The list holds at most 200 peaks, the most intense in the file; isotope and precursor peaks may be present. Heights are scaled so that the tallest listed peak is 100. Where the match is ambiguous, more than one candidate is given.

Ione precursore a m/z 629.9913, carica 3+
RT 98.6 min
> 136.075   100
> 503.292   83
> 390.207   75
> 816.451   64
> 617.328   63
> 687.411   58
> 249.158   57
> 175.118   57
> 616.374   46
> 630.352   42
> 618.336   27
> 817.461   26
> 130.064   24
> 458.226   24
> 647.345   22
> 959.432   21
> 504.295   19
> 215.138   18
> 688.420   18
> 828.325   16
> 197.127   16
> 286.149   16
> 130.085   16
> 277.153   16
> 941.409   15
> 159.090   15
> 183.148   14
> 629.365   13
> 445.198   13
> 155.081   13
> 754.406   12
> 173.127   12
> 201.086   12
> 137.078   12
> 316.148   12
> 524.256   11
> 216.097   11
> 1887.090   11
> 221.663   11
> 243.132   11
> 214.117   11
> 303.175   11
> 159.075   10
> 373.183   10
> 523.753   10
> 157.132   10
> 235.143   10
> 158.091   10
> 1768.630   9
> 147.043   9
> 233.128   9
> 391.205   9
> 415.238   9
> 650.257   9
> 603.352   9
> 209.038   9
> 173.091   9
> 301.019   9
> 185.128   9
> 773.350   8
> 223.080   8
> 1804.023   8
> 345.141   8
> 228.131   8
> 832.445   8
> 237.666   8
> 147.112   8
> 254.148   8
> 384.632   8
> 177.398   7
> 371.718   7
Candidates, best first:
#1 ITDQLSDDAIEALLSQR, confident, 99%
Calculated mass: 1886.9585 Da
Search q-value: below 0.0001
Protein's organism: Nitrospira moscoviensis
Neutral mass: 1886.952 Da
Peak labels: y4 503.292 | y3 390.207 | y7 816.451 | y6 687.411 | y1 175.118 | y5 616.374 | y7 M+1 817.461 | b4 458.226 | b9 959.432 | y4 M+1 504.295 | b2 215.138 | y6 M+1 688.420 | b2-H2O 197.127 | y2-NH3 286.149 | b9-H2O 941.409 | internal-EA 201.086 | internal-LSD 316.148 | internal-SQ 216.097 | internal-IE 243.132 | y2 303.175 | y3-NH3 373.183 | internal-AI-CO 157.132 | y1-NH3 158.091 | internal-EA-CO 173.091 | internal-AI 185.128 | internal-TDQ 345.141

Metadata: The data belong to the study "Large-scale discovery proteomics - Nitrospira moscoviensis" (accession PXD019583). The sample comes from Nitrospira moscoviensis. Recorded for this sample: run type: fraction series; strain: M-1; genome: NZ_CP011801.1; material: cells; medium: NOB mineral salts medium with nitrite; setting: membrane bioreactor, steady state; extract: soluble protein fraction, high pH reversed-phase fractionated; fraction: high pH fraction 6. Protein digestion was performed with trypsin. Acquisition instrument: Q Exactive.